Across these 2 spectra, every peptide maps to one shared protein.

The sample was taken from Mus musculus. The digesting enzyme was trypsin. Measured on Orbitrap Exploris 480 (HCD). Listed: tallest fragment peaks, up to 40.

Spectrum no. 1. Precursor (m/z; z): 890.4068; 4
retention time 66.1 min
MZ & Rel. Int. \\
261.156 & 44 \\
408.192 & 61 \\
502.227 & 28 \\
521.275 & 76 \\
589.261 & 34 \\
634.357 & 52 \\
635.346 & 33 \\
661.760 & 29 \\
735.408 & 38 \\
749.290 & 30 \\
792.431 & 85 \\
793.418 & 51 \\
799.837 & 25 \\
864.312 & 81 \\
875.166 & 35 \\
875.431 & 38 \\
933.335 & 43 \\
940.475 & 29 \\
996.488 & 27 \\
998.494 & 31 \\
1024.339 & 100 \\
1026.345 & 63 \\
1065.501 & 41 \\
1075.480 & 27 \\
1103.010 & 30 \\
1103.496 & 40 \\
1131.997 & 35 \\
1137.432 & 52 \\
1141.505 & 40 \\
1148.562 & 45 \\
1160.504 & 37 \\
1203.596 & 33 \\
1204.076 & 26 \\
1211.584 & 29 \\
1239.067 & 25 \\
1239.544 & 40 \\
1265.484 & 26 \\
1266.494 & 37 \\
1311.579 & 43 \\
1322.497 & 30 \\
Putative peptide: RESESC[Carbamidomethyl]DC[Carbamidomethyl]LQGFQIVHSLGGGTGSGM[Oxidation]GTLLM[Oxidation]NK
Estimated confidence: 0.99
Fragment matches: y2 (261.16); y3 (408.19); b4 (502.23); y4 (521.28); b5 (589.26); y5 (634.36); b11 2+ (661.76); y6 (735.41); b6 (749.29); y7 (792.43); b7 (864.31); y18 2+ (875.43); y9 (996.49); b8 (1024.34); y10-H2O (1065.50); b9 (1137.43); y24 2+ (1211.58); b10 (1265.48); b10 isotope (1266.49); b11 (1322.50)

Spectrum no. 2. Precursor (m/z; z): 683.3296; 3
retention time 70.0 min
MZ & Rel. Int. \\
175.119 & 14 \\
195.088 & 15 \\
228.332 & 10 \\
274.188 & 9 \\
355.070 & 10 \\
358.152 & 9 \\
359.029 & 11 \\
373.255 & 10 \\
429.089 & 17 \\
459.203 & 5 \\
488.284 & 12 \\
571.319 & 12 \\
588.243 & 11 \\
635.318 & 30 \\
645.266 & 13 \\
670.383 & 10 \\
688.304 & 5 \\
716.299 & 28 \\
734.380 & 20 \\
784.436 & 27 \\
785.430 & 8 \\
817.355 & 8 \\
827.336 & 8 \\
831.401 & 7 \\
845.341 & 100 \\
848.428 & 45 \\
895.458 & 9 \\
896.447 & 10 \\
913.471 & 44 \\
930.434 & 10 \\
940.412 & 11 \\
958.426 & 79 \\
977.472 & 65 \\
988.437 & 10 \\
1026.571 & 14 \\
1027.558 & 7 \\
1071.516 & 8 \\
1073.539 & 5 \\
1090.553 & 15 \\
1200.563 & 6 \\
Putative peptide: GHYTEGAELIENVM[Oxidation]DVVR
Estimated confidence: 0.99
Fragment matches: y1 (175.12); b2 (195.09); y2 (274.19); b3 (358.15); y3 (373.26); b4 (459.20); y4 (488.28); y5-CH4SO (571.32); b5 (588.24); y5 (635.32); b6 (645.27); a7 (688.30); b7 (716.30); y6 (734.38); y7-CH4SO (784.44); b8-H2O (827.34); y7-NH3 (831.40); b8 (845.34); y7 (848.43); y8-CH4SO (913.47); a9 (930.43); b9-H2O (940.41); b9 (958.43); y8 (977.47); b10 (1071.52); y9-NH3 (1073.54); y9 (1090.55); b11 (1200.56)

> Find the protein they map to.
Tubulin beta-1 chain (Tubb1, A2AQ07).

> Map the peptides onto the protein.
GHYTEGAELIENVMDVVR (104-121), RESESCDCLQGFQIVHSLGGGTGSGMGTLLMNK (122-154).

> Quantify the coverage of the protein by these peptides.
51 of 451 amino acid residues (11%).